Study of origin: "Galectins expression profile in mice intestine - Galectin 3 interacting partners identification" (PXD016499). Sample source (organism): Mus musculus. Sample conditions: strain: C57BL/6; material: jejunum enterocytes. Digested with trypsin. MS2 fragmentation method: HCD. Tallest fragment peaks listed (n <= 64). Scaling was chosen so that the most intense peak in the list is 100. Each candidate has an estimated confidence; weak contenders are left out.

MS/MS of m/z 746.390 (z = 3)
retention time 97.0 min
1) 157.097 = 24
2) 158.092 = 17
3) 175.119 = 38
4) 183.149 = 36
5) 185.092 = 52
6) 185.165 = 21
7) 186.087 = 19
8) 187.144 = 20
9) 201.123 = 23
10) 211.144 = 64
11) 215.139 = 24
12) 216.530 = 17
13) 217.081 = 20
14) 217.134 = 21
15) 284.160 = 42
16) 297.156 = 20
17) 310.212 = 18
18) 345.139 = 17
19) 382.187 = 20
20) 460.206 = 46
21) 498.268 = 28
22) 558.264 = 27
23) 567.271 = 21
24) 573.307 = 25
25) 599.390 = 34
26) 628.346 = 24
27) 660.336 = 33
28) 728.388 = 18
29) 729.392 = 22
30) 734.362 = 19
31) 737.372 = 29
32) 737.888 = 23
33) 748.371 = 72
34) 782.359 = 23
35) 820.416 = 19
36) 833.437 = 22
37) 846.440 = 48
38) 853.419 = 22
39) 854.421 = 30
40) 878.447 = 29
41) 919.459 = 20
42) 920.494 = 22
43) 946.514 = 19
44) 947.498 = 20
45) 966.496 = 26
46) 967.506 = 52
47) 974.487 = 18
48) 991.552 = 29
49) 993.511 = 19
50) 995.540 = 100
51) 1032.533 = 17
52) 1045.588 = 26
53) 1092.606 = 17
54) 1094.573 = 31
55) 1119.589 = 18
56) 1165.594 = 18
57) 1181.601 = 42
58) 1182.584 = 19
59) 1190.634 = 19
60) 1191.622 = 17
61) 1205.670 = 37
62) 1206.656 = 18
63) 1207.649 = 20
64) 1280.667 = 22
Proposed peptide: [+26.0157]-FAHIDGDHLTLLNVYHAFK, fair
Measured neutral mass: 2236.148 Da
Peak labels: 878.447 = y(7)+, 991.552 = y(8)+, 1205.670 = y(10)+, 1032.533 = y(18)++, 382.187 = b(3)+, 782.359 = b(7)+, 460.206 = b(8)++, 567.271 = b(10)++, 737.372 = b(13)++, 558.264 = b(10)-H2O++, 217.134 = a(2)+